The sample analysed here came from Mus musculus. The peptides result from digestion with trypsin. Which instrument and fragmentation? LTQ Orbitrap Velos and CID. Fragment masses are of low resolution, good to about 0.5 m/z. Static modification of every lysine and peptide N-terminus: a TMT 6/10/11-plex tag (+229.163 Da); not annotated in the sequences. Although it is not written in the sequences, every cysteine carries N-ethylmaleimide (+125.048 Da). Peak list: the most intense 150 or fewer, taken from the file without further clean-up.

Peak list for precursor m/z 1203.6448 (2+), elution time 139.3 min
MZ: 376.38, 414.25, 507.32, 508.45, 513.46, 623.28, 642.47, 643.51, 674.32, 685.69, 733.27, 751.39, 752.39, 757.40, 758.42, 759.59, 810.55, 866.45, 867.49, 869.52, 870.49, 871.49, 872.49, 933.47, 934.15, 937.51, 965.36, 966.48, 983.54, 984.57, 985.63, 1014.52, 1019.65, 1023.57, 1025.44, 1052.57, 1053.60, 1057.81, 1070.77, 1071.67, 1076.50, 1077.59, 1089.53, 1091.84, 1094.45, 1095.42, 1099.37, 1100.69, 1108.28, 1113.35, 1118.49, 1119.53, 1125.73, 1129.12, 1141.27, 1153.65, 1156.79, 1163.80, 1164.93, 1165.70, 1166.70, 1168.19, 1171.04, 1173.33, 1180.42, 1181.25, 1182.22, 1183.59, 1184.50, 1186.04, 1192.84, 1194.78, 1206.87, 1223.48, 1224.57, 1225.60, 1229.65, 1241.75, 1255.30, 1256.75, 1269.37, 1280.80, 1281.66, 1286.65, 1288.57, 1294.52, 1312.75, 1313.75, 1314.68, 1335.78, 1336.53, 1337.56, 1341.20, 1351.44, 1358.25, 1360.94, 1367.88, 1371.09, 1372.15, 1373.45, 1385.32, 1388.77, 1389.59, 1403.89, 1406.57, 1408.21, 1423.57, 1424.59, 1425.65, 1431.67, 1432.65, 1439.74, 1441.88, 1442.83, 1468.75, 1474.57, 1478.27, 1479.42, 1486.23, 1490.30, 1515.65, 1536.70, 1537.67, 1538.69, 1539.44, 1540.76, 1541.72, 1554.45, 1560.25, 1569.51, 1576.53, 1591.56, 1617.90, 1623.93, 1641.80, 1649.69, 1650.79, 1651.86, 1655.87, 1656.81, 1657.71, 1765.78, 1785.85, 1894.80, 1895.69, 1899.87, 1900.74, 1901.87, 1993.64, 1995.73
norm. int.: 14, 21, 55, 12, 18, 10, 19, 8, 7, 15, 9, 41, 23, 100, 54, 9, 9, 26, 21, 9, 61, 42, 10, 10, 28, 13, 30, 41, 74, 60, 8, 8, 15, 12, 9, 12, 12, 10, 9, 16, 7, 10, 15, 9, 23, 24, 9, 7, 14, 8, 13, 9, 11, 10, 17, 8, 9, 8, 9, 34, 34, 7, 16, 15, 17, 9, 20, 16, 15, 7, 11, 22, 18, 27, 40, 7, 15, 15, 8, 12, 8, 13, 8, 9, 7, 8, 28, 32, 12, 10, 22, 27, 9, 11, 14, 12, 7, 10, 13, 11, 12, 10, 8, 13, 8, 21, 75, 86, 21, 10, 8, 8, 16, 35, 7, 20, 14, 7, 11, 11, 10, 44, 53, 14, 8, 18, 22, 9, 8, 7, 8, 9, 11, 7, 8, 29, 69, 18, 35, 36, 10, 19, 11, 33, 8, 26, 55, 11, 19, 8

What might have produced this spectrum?
ALVEDIISLEEVDEDMK
Chance of being right: 99%
Competing matches: n/a

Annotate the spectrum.
b5 757.40, y10 1423.57, b7 983.54, b6 870.49, y2 507.32, b5 iso1 758.42, y11 1536.70, b6 iso1 871.49, y4 751.39, b13 iso1 1656.81, b13 1655.87, b9-H2O 1165.70, y6 965.36, y12 1649.69, b10 1312.75, y8 1223.48, y5 866.45, b15 1899.87, y7 1094.45, y4 iso1 752.39, precursor-H2O²⁺ 1194.78, y9 1336.53, b2 414.25, b4 642.47, b3 513.46, b12 1540.76, b11 1441.88, b9 1183.59, b9 iso1 1184.50, y1 376.38, y16²⁺ or b8-NH3 1053.60, y2 iso1 508.45, b8-H2O 1052.57, b4 iso1 643.51, y10-NH3 1406.57, y7-H2O 1076.50

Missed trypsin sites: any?
No site was missed.